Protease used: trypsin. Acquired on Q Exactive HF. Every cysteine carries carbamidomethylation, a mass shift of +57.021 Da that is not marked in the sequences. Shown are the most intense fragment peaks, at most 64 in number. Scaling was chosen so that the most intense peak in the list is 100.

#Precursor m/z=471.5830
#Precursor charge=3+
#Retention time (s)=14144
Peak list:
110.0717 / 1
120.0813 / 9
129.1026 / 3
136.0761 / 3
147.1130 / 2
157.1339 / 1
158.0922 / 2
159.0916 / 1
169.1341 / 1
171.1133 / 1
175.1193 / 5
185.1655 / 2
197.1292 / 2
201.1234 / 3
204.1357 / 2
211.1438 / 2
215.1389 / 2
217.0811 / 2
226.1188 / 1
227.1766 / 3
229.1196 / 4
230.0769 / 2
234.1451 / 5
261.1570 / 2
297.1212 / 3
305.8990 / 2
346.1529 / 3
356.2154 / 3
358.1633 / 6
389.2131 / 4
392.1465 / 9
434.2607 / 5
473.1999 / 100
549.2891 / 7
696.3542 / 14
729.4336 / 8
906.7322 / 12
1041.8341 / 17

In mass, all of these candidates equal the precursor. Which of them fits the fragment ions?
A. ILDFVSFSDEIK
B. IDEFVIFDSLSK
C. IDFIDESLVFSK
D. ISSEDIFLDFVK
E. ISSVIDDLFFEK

Option: B; peptide: IDEFVIFDSLSK.

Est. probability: 99%
Identified fragments: 147.1130 y1 +K, 234.1451 y2 +S, 434.2607 y4 +SL, 549.2891 y5 +D, 696.3542 y6 +F, 229.1196 b2 +ID, 358.1633 b3 +E, 129.1026 y1-H2O, 201.1234 a2, 392.1465 DEF internal, 120.0813 Imm-F